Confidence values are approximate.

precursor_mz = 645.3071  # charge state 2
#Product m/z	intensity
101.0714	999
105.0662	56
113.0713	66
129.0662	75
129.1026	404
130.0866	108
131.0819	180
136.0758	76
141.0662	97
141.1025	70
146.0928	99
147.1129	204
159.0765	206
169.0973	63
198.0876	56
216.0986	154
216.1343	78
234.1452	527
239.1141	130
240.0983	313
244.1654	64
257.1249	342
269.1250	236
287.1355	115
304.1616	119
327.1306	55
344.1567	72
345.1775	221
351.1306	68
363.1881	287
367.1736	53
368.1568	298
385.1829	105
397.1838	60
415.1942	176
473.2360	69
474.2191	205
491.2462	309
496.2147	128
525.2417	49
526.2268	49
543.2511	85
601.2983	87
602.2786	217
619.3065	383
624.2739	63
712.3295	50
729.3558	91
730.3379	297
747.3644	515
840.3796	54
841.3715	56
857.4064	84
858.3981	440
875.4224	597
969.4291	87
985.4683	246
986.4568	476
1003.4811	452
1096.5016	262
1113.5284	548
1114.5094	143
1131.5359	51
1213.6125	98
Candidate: ASQQQQQQESK
P(correct): 99%
Modifications: none; Elemental formula: C50H84N18O22; Precursor mass error: -0.9 ppm; Matched intensity: 81%; Bonds covered: 9 of 10; Taxon: Nitrososphaera viennensis; Measured neutral mass: 1288.600 Da; Cleavage: one end was not made by the enzyme; Residues whose order the peaks leave open: A1-S2
Fragment ions: 147.1129: y1 +K, 234.1452: y2 +S, 363.1881: y3 +E, 491.2462: y4 +Q, 619.3065: y5 +Q, 747.3644: y6 +Q, 875.4224: y7 +Q, 1003.4811: y8 +Q, 1131.5359: y9 +Q, 159.0765: b2 +AS, 287.1355: b3 +Q, 415.1942: b4 +Q, 543.2511: b5 +Q, 129.1026: y1-H2O, 130.0866: y1-NH3, 216.1343: y2-H2O, 345.1775: y3-H2O, 473.2360: y4-H2O, 474.2191: y4-NH3, 601.2983: y5-H2O, 602.2786: y5-NH3, 729.3558: y6-H2O, 730.3379: y6-NH3, 857.4064: y7-H2O, 858.3981: y7-NH3, 985.4683: y8-H2O, 986.4568: y8-NH3, 1113.5284: y9-H2O, 1114.5094: y9-NH3, 141.0662: b2-H2O, 269.1250: b3-H2O, 397.1838: b4-H2O, 525.2417: b5-H2O, 526.2268: b5-NH3, 131.0819: a2, 198.0876: int SQ-H2O, 216.0986: int SQ, 257.1249: int QQ, 344.1567: int SQQ, 385.1829: int QQQ, 101.0714: Imm-Q

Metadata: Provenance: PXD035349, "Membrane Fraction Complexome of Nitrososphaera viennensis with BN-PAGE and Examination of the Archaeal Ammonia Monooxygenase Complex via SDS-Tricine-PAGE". The sample originates from Nitrososphaera viennensis EN76. Sample details: strain: EN76; material: membrane fraction; medium: freshwater medium with ammonium chloride and pyruvate; setting: continuous bioreactor culture; extract: n-dodecyl-beta-D-maltoside solubilised membrane proteins, gel bands. Cleavage enzyme: trypsin. Acquisition was done on Q Exactive HF. Fragment m/z values are singly charged equivalents where a charge could be assigned, and as recorded otherwise.